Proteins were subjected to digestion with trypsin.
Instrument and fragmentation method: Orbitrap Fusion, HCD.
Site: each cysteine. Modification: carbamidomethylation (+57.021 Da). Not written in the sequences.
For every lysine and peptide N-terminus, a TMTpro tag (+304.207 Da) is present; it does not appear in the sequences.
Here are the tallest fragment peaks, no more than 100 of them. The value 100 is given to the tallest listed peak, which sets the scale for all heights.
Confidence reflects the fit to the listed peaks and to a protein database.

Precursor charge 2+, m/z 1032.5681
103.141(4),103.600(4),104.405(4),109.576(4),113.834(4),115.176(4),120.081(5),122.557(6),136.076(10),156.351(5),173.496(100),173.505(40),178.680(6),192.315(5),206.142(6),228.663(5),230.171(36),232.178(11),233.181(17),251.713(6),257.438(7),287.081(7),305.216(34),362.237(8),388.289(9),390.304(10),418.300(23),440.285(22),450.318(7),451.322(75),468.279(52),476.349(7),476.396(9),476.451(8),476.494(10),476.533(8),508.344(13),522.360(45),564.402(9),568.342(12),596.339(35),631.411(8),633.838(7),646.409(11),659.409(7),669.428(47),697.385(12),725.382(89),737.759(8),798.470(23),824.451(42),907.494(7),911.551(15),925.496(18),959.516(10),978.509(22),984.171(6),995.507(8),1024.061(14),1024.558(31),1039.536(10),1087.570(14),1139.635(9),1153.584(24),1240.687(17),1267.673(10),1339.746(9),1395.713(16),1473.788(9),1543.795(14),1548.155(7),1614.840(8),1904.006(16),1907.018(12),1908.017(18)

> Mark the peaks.
451.32 -> y1+ | 522.36 -> y2+ | 669.43 -> y3+ | 798.47 -> y4+ | 911.55 -> y5+ | 1139.64 -> y7+ | 1240.69 -> y8+ | 468.28 -> b1+ | 596.34 -> b2+ | 725.38 -> b3+ | 824.45 -> b4+ | 925.50 -> b5+ | 1039.54 -> b6+ | 1153.58 -> b7+ | 1395.71 -> b9+ | 907.49 -> b5-H2O+ | 440.29 -> a1+ | 568.34 -> a2+ | 697.39 -> a3+ | 1024.06 -> precursor-NH3++ | 120.08 -> immonium F | 136.08 -> immonium Y | 305.22 -> cleaved tag | 1024.56 -> precursor-NH3++ isotope

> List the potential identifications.
YQEVTNNLEFAK (very strong)

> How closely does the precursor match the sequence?
Calculated m/z: 1032.5665; error: +1.5 ppm.

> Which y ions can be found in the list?
y1, y2, y3, y4, y5, y7 and y8.

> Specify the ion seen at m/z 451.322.
The ion y1+ gives the peak at m/z 451.322; it corresponds to the last residue (K), charge 1+.